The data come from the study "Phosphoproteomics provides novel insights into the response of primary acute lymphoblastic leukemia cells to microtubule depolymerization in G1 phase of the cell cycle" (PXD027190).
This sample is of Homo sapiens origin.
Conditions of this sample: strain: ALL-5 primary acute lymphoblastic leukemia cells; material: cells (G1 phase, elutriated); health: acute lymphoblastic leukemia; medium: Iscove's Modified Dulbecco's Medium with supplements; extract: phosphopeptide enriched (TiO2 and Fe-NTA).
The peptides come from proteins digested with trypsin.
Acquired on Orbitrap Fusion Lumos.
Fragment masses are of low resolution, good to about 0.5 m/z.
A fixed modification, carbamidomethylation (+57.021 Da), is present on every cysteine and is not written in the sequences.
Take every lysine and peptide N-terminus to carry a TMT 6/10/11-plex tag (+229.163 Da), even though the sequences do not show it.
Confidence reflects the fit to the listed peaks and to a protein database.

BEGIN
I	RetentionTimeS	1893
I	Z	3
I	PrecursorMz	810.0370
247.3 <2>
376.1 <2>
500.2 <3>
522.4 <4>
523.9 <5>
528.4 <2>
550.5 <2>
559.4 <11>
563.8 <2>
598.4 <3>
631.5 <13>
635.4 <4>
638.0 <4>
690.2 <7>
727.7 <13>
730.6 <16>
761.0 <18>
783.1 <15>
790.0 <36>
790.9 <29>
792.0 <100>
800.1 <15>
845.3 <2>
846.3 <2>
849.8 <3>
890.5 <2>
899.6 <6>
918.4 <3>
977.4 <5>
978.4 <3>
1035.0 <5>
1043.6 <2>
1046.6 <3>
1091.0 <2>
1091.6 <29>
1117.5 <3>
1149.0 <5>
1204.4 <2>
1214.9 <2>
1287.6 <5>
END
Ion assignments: 247.3 y2 | 631.5 y5 | 730.6 y6 | 845.3 y7 | 1043.6 y9 | 522.4 y9++ | 918.4 b6 | 1046.6 b7 | 1117.5 b8 | 559.4 b8++ | 1204.4 b9 | 792.0 b12++ | 849.8 b13++ | 899.6 b14++ | 977.4 b15++ | 1035.0 b16++ | 1091.6 b17++ | 1149.0 b18++ | 563.8 y10-H3PO4++ | 1287.6 b10-H3PO4
Best candidate: SEDELDQAST(ph)PTDVRDIDL [0.95]
PTMs: phosphorylation on T10; Calculated mass: 2427.0893 Da; Error: -0.1 ppm; Share of listed intensity explained: 57%; Bonds covered: 12 of 18; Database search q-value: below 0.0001; From protein: G1/S-specific cyclin-D2 (CCND2, P30279); Position in protein: 271-289; Precursor neutral mass: 2427.089 Da; Residues whose order the peaks leave open: S1-D6, P11-T12